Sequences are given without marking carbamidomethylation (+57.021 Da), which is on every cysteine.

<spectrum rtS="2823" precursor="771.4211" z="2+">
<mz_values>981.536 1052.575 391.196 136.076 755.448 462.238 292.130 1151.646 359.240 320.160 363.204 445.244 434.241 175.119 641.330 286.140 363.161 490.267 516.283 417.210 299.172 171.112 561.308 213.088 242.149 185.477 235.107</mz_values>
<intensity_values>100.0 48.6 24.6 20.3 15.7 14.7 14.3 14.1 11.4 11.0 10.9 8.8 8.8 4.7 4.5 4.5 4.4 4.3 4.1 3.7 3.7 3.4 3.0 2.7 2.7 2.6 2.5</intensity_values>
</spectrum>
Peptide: VGYAVAPEPIADALR
Estimated confidence: 99%
Backbone bonds with an ion: 7 of 14 | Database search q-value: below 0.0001 | Organism: Amycolatopsis mediterranei | Neutral mass: 1540.828 Da | Order not shown by the fragments: V1-Y3, P7-E8, P9-D12, A13-L14
Peak identities: immonium Y at 136.076 | internal AV at 171.112 | y1 at 175.119 | internal YA at 235.107 | internal AVA at 242.149 | internal GYA at 292.130 | b3 at 320.160 | y3 at 359.240 | a4 at 363.204 | b4 at 391.196 | b5 at 490.267 | b6 at 561.308 | y7 at 755.448 | y9 at 981.536 | y10 at 1052.575 | y11 at 1151.646

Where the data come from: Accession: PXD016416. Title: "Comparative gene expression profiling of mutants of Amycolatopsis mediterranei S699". The biological material was derived from Amycolatopsis mediterranei S699. Recorded for this sample: material: cells. Protease used: trypsin. Instrument for these spectra: Q Exactive.